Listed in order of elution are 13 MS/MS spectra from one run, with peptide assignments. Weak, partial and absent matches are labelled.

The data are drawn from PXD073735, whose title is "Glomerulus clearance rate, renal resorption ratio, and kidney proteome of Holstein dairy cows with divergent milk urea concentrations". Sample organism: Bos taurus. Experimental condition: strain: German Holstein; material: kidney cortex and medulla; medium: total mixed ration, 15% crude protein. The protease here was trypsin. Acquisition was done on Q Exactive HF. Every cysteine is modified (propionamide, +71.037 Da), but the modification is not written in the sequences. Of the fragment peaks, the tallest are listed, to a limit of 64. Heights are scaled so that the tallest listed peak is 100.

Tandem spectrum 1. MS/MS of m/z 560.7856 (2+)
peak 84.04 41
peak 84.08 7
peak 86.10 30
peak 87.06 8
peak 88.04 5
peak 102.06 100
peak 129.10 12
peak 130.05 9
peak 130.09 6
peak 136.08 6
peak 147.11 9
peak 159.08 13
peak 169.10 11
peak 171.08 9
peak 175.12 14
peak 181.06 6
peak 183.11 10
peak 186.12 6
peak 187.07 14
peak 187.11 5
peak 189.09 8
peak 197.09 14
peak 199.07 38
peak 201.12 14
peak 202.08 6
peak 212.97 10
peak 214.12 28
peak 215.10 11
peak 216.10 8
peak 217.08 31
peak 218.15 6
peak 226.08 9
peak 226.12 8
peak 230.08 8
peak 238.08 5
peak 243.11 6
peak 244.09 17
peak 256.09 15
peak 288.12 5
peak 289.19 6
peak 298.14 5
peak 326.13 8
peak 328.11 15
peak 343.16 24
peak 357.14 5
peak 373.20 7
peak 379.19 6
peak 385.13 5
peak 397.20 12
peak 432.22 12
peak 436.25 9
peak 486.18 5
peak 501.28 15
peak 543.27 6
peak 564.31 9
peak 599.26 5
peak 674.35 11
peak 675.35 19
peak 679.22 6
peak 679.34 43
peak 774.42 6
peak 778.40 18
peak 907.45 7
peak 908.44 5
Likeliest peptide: VNEVN[Deamidated]QFAAK 95%
Molecular formula: C49H77N13O17 | Neutral mass: 1119.557 Da
Peak identities: 84.04 -> imm. E-H2O | 84.08 -> imm. K-NH3 | 87.06 -> imm. N | 102.06 -> imm. E | 129.10 -> y1-H2O | 130.09 -> y1-NH3 | 147.11 -> y1 | 186.12 -> a2 | 197.09 -> b2-NH3 | 201.12 -> y2-NH3 | 214.12 -> b2 | 218.15 -> y2 | 289.19 -> y3 | 326.13 -> b3-NH3 | 343.16 -> b3 | 436.25 -> y4 | 564.31 -> y5 | 679.34 -> y6 | 778.40 -> y7 | 907.45 -> y8

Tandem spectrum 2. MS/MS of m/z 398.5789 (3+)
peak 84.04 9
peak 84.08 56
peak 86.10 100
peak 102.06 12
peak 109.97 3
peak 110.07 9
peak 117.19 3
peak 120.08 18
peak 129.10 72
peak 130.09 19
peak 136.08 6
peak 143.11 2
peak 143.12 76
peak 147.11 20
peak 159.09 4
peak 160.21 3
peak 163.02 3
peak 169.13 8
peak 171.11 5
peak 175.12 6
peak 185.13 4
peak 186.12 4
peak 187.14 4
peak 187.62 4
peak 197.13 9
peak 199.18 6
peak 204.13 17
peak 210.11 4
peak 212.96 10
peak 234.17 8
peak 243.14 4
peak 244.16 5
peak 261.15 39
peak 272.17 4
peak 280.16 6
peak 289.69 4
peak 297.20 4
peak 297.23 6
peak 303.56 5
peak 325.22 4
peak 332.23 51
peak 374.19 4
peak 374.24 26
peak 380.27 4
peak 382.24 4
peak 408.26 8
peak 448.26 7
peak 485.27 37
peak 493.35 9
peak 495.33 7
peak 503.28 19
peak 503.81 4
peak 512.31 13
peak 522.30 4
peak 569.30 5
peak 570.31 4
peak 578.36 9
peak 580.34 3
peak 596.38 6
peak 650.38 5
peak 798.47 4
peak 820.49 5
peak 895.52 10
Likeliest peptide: GIKPVT[Dehydrated]LELGGK 65%; alternatively GIKPVTLE[Dehydrated]LGGK 15%
The fragments leave the site open.
Neutral mass: 1192.715 Da
Peak identities for the leading candidate: 84.04 -> imm. E-H2O | 84.08 -> imm. K-NH3 | 86.10 -> imm. L/I | 102.06 -> imm. E | 129.10 -> y1-H2O | 130.09 -> y1-NH3 | 143.12 -> a2 | 147.11 -> y1 | 169.13 -> internal PV-CO | 171.11 -> b2 | 186.12 -> y2-H2O | 187.62 -> y4²⁺ | 197.13 -> internal PV | 204.13 -> y2 | 243.14 -> y3-H2O | 261.15 -> y3 | 280.16 -> internal PVT[Dehydrated] | 289.69 -> b6²⁺ | 325.22 -> internal KPV | 374.24 -> y4 | 408.26 -> internal KPVT[Dehydrated] | 448.26 -> y9²⁺ | 485.27 -> y5-H2O | 495.33 -> b5 | 503.28 -> y5 | 503.81 -> y10-NH3²⁺ | 512.31 -> y10²⁺ | 578.36 -> b6 | 798.47 -> y8 | 820.49 -> b8 | 895.52 -> y9

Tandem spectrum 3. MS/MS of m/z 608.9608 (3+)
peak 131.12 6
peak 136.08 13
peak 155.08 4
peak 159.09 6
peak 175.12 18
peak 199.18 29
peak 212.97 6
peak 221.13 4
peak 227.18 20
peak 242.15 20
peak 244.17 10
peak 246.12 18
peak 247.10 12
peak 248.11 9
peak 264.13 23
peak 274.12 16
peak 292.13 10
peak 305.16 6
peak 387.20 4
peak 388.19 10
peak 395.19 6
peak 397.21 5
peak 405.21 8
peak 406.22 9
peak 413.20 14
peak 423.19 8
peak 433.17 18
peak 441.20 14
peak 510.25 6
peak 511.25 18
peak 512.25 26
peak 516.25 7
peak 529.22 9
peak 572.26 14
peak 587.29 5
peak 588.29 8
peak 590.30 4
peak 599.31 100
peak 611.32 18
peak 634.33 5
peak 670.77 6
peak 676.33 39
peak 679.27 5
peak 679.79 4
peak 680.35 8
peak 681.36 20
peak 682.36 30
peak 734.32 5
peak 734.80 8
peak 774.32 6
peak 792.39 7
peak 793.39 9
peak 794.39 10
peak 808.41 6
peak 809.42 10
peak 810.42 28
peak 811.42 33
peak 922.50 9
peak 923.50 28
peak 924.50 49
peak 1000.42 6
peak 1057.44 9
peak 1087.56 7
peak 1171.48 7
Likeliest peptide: LIIQWNGPESN[Deamidated]HMER 98%
Molecular formula: C79H121N23O25S | Neutral mass: 1823.861 Da
Peak identities: 159.09 -> imm. W | 175.12 -> y1 | 199.18 -> a2 | 227.18 -> b2 | 529.22 -> y9²⁺ | 572.26 -> y4 | 670.77 -> y11-NH3²⁺ | 679.27 -> y11²⁺ | 734.32 -> y12-H2O²⁺ | 734.80 -> y12-NH3²⁺ | 774.32 -> y6 | 922.50 -> b8 | 1000.42 -> y8 | 1057.44 -> y9 | 1171.48 -> y10

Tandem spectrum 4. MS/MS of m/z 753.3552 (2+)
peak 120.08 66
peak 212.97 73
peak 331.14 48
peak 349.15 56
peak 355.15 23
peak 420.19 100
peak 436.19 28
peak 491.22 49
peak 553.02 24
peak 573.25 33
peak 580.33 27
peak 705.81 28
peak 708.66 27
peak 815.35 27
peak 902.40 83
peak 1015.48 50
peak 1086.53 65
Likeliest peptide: [Carbamyl]-GTFAALSELHCDK 85%
Molecular formula: C64H100N18O22S | Neutral mass: 1504.696 Da
Peak identities: 120.08 -> imm. F | 331.14 -> b3-H2O | 349.15 -> b3 | 420.19 -> b4 | 436.19 -> y3 | 491.22 -> b5 | 573.25 -> y4 | 902.40 -> y7 | 1015.48 -> y8 | 1086.53 -> y9

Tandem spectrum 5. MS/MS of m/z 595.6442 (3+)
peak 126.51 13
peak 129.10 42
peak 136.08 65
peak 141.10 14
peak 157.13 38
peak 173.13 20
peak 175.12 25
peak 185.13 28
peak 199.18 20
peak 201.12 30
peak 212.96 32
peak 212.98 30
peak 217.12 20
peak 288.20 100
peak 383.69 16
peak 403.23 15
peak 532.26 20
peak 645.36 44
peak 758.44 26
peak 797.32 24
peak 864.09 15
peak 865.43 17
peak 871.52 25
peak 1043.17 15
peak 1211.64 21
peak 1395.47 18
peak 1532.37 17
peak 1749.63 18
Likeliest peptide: ACADPAAGSVILLEN[Deamidated]LR 90%
Molecular formula: C76H129N21O26S | Neutral mass: 1783.911 Da
Peak identities: 175.12 -> y1 | 288.20 -> y2 | 403.23 -> y3 | 532.26 -> y4 | 645.36 -> y5 | 758.44 -> y6 | 797.32 -> b9-H2O | 871.52 -> y7

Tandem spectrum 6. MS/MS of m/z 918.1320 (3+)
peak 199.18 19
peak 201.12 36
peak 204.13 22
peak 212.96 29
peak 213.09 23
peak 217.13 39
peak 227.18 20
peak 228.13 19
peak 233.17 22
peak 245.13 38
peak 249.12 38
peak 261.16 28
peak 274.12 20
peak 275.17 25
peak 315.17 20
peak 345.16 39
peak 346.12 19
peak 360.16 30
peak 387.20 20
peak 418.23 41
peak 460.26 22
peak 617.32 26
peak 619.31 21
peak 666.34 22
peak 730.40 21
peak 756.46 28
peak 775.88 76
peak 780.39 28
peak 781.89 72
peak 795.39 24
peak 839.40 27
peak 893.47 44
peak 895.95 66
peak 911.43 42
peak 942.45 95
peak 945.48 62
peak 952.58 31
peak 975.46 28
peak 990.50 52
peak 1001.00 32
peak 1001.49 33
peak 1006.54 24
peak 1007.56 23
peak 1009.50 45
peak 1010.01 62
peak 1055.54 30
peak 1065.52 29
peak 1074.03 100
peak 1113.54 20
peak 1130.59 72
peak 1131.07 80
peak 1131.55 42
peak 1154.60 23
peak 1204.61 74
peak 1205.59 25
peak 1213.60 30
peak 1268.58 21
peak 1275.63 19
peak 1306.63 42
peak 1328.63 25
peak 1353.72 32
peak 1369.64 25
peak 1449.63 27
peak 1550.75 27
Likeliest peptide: LGCFLEQVLDSGLVTDGTLGSDERR selected as M+1 90%
Molecular formula: C116H191N33O42S | Neutral mass: 2751.374 Da (M+1 peak)
Peak identities: 345.16 -> b3 | 460.26 -> y3 | 781.89 -> y15²⁺ | 839.40 -> y16²⁺ | 895.95 -> y17²⁺ | 945.48 -> y18²⁺ | 990.50 -> y9 | 1001.00 -> y19-NH3²⁺ | 1009.50 -> y19²⁺ | 1010.01 -> y19²⁺ M+1 | 1065.52 -> y20-NH3²⁺ | 1074.03 -> y20²⁺ | 1130.59 -> y21²⁺

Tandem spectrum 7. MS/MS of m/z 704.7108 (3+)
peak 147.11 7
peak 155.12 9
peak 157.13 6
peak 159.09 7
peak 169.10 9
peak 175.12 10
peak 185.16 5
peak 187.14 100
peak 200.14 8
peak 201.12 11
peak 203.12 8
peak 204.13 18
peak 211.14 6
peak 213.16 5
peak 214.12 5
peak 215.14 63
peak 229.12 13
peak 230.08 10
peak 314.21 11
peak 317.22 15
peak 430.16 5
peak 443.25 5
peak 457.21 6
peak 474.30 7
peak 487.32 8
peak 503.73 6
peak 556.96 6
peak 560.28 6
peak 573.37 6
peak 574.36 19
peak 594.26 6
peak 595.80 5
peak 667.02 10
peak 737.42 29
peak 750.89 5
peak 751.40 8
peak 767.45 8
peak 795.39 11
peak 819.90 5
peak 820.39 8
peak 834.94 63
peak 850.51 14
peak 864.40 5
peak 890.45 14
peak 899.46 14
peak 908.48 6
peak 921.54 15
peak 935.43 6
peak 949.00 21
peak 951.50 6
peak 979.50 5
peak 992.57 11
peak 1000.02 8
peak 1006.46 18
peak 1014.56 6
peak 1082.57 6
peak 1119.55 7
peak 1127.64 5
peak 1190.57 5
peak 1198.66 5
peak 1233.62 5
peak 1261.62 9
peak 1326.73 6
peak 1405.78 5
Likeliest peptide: LPPFDHPLIWEGHVSLVR 80%
Neutral mass: 2111.111 Da
Peak identities: 159.09 -> imm. W | 175.12 -> y1 | 211.14 -> b2 | 474.30 -> y4 | 573.37 -> y5 | 667.02 -> y17³⁺ | 767.45 -> y7 | 951.50 -> y16²⁺ | 1000.02 -> y17²⁺ | 1082.57 -> y9 | 1405.78 -> y12

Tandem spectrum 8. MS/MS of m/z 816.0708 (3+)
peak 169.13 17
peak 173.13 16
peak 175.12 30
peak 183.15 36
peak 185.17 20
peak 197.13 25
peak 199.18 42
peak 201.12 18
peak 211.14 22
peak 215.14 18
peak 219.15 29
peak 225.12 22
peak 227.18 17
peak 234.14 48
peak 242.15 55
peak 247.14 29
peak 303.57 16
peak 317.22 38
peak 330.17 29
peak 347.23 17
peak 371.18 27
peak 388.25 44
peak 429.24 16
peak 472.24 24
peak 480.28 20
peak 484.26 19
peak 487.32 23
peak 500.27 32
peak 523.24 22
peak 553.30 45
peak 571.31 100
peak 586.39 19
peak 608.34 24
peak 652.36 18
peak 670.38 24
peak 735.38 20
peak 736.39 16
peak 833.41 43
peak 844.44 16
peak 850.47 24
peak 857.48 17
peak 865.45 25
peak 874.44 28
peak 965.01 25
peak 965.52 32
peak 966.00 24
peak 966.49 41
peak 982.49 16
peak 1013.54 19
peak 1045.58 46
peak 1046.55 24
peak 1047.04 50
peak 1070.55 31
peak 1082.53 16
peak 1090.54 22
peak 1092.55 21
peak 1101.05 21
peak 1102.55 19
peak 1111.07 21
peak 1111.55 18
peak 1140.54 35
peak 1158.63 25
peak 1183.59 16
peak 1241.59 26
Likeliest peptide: CPVLYWLSGLTCTEQNFISK selected as M+2 99%
Molecular formula: C111H170N26O32S2 | Neutral mass: 2445.191 Da (M+2 peak)
Peak identities: 234.14 -> y2 | 347.23 -> y3 | 371.18 -> b3 | 484.26 -> b4 | 608.34 -> y5 | 736.39 -> y6 | 833.41 -> b6 | 865.45 -> y7 | 966.49 -> y8 | 1090.54 -> b9 | 1140.54 -> y9 | 1241.59 -> y10

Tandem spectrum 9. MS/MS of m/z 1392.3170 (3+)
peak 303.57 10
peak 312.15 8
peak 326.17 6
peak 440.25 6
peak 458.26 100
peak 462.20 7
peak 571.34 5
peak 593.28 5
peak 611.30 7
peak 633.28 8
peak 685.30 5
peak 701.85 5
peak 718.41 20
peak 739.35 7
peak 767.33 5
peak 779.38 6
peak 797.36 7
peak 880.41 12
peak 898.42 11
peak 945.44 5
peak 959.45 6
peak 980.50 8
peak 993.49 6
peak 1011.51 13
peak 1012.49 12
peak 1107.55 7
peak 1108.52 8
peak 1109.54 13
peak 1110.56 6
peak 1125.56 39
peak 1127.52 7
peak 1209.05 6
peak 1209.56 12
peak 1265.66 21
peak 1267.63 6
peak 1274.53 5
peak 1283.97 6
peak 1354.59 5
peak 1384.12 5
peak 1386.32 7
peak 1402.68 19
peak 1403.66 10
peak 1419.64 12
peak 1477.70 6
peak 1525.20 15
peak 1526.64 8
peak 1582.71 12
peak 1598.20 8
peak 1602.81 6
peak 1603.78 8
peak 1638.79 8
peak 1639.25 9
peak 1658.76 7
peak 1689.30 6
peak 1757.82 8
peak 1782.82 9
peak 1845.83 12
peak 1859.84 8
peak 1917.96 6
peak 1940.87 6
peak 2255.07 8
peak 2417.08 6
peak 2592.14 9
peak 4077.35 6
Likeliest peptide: IPDPSTWTLNPDASYVYYCAN[Deamidated]ETVHGVEFDFIPDVK 30%; alternatively IPDPSTWTLNPDASYVYYCANETVHGVEFDFIPDVK selected as M+1 30%
The extra dalton could be deamidation or an isotope peak.
Neutral mass: 4173.929 Da
Peak identities for the leading candidate: 312.15 -> internal PDV | 326.17 -> b3 | 440.25 -> y4-H2O | 458.26 -> y4 | 571.34 -> y5 | 611.30 -> b6 | 633.28 -> internal PDASYV | 701.85 -> y12²⁺ | 718.41 -> y6 | 779.38 -> b7-H2O | 880.41 -> b8-H2O | 898.42 -> b8 | 959.45 -> y17²⁺ | 980.50 -> y8 | 993.49 -> b9-H2O | 1011.51 -> b9 | 1107.55 -> b10-H2O | 1108.52 -> b10-NH3 | 1109.54 -> y9 | 1125.56 -> b10 | 1209.56 -> y20²⁺ | 1265.66 -> y11 | 1384.12 -> y23²⁺ | 1386.32 -> precursor-H2O³⁺ | 1402.68 -> y12 | 1419.64 -> y24²⁺ | 1477.70 -> b14-H2O | 1525.20 -> b27-NH3²⁺ | 1582.71 -> y27²⁺ | 1598.20 -> b28²⁺ | 1602.81 -> y14 | 1639.25 -> y28²⁺ | 1658.76 -> b15 | 1757.82 -> b16 | 1782.82 -> y30²⁺ | 1917.96 -> y17 | 2255.07 -> y19

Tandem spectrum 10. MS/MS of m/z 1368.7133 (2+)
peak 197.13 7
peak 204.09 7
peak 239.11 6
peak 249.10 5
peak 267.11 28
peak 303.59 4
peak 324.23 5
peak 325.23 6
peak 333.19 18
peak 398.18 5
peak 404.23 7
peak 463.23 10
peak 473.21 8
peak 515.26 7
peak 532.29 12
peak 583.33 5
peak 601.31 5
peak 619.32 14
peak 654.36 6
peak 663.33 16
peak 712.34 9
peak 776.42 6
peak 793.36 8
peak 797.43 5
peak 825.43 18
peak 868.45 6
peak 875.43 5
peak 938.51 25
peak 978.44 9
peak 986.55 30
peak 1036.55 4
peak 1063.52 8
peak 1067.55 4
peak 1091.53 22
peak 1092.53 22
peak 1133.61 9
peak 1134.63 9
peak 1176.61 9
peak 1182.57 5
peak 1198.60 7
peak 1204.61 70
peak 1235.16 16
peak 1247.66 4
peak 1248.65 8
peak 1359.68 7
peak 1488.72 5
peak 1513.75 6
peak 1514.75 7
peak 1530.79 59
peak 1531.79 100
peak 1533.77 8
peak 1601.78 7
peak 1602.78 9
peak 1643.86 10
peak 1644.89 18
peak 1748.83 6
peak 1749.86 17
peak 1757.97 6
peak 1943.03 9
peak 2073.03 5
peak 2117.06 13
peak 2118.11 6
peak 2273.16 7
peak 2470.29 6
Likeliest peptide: HEPVGVCGQIIPWN[Deamidated]FPLLMQAWK selected as M+1 85%
Molecular formula: C129H191N31O31S2 | Neutral mass: 2735.412 Da (M+1 peak)
Peak identities: 197.13 -> internal PV | 239.11 -> a2 | 249.10 -> b2-H2O | 267.11 -> b2 | 324.23 -> internal IIP | 333.19 -> y2 | 404.23 -> y3 | 463.23 -> b4 | 515.26 -> y4-NH3 | 532.29 -> y4 | 583.33 -> internal PLLMQ | 601.31 -> b6-H2O | 619.32 -> b6 | 663.33 -> y5 | 776.42 -> y6 | 793.36 -> b7 | 875.43 -> b15²⁺ | 978.44 -> b9 | 986.55 -> y8 | 1091.53 -> b10 | 1092.53 -> b10 M+1 | 1133.61 -> y9 | 1204.61 -> b11 | 1235.16 -> y21²⁺ | 1248.65 -> y10 | 1359.68 -> precursor-NH3²⁺ | 1514.75 -> y12-NH3 | 1531.79 -> y12 | 1602.78 -> b14 | 1644.89 -> y13 | 1749.86 -> b15 | 1757.97 -> y14 | 1943.03 -> y16 | 2073.03 -> b18 | 2117.06 -> y17 | 2273.16 -> y19

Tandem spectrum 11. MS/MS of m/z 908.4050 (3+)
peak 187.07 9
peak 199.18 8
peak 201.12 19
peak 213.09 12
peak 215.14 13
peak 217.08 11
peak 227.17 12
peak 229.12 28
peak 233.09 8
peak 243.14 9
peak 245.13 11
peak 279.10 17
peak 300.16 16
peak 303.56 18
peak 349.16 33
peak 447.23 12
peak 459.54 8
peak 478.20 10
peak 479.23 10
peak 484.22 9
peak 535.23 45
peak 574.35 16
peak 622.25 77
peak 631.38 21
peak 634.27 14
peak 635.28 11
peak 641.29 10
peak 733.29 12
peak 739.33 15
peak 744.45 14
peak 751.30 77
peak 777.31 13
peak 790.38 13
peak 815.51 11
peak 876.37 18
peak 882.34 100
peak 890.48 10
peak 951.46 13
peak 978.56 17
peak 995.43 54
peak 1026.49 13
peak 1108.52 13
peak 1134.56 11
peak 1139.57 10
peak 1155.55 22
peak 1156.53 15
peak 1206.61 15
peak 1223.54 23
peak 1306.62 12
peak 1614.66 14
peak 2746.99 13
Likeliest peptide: YDTSYFVEYFALDLLMESGECR selected as M+1 99%
Molecular formula: C123H176N26O40S2 | Neutral mass: 2722.193 Da (M+1 peak)
Peak identities: 187.07 -> internal GE | 199.18 -> internal LL-CO | 201.12 -> internal VE-CO | 217.08 -> internal DT | 227.17 -> internal LL | 229.12 -> internal VE | 245.13 -> internal LM | 279.10 -> b2 | 300.16 -> internal ALD | 349.16 -> y2 | 478.20 -> y3 | 535.23 -> y4 | 622.25 -> y5 | 733.29 -> y6-H2O | 751.30 -> y6 | 777.31 -> b6 | 876.37 -> b7 | 882.34 -> y7 | 995.43 -> y8 | 1108.52 -> y9 | 1223.54 -> y10

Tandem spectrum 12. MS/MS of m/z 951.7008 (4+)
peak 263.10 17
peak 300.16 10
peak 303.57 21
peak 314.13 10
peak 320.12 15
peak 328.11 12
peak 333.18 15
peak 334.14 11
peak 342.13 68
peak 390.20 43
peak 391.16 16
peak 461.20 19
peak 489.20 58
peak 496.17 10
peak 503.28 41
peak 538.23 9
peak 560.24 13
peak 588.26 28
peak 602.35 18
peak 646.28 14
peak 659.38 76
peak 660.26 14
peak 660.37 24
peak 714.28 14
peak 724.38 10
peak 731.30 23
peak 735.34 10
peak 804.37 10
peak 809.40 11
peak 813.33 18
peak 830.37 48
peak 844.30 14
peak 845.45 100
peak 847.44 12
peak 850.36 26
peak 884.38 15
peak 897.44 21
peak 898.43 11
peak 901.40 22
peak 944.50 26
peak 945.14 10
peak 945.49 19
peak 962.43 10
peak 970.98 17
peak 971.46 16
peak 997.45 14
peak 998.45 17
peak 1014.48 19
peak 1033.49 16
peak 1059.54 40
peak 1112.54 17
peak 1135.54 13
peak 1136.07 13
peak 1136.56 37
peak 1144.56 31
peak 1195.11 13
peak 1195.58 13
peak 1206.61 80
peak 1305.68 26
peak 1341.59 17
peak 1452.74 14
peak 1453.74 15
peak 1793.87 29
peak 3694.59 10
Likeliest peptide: GNPDEFAVALDETLGDFAFPDEFVFDVWGVIGDAK selected as M+1 99%
Molecular formula: C177H248N38O56 | Neutral mass: 3802.774 Da (M+1 peak)
Peak identities: 263.10 -> internal DF | 300.16 -> internal ALD | 320.12 -> internal GDF | 333.18 -> y3 | 334.14 -> internal DFA | 342.13 -> internal PDE | 390.20 -> y4 | 391.16 -> internal GDFA | 489.20 -> internal PDEF | 496.17 -> b5-NH3 | 503.28 -> y5 | 588.26 -> internal PDEFV | 602.35 -> y6 | 659.38 -> y7 | 660.26 -> b6 | 714.28 -> b7-NH3 | 731.30 -> b7 | 813.33 -> b8-NH3 | 830.37 -> b8 | 845.45 -> y8 | 884.38 -> b9-NH3 | 897.44 -> y16²⁺ | 901.40 -> b9 | 944.50 -> y9 | 970.98 -> y17²⁺ | 997.45 -> b10-NH3 | 998.45 -> b10-NH3 M+1 | 1014.48 -> b10 | 1059.54 -> y10 | 1206.61 -> y11 | 1305.68 -> y12 | 1341.59 -> b13-H2O | 1452.74 -> y13 | 1453.74 -> y13 M+1 | 1793.87 -> y16

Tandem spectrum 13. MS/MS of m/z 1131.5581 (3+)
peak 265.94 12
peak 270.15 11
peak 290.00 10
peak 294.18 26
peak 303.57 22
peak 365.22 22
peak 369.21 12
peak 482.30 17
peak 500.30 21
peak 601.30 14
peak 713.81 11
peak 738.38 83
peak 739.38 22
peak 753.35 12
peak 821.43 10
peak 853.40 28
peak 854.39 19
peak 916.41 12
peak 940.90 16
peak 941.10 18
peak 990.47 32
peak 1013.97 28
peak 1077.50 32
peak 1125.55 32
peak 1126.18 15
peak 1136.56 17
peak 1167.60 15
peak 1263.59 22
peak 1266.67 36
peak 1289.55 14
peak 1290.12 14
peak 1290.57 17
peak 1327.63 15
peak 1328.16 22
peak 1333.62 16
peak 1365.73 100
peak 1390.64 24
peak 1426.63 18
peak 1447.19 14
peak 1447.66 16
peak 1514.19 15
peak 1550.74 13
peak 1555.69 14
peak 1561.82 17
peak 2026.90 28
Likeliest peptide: LSSVLLNSHTDVVPVFQ[Deamidated]EYWSHDPFEAFK 55%; alternatively LSSVLLNSHTDVVPVFQEYWSHDPFEAFK selected as M+1 40%
The extra dalton could be deamidation or an isotope peak.
Neutral mass: 3391.652 Da
Peak identities for the leading candidate: 270.15 -> b3-H2O | 294.18 -> y2 | 365.22 -> y3 | 369.21 -> b4-H2O | 482.30 -> b5-H2O | 500.30 -> b5 | 713.81 -> y11²⁺ | 738.38 -> y6 | 853.40 -> y7 | 916.41 -> y14²⁺ | 990.47 -> y8 | 1077.50 -> y9 | 1125.55 -> precursor-H2O³⁺ | 1167.60 -> b11 | 1263.59 -> y10 | 1266.67 -> b12 | 1290.12 -> y21²⁺ | 1328.16 -> b23²⁺ | 1333.62 -> y22²⁺ | 1365.73 -> b13 | 1390.64 -> y23²⁺ | 1426.63 -> y11 | 1447.19 -> y24²⁺ | 1555.69 -> y12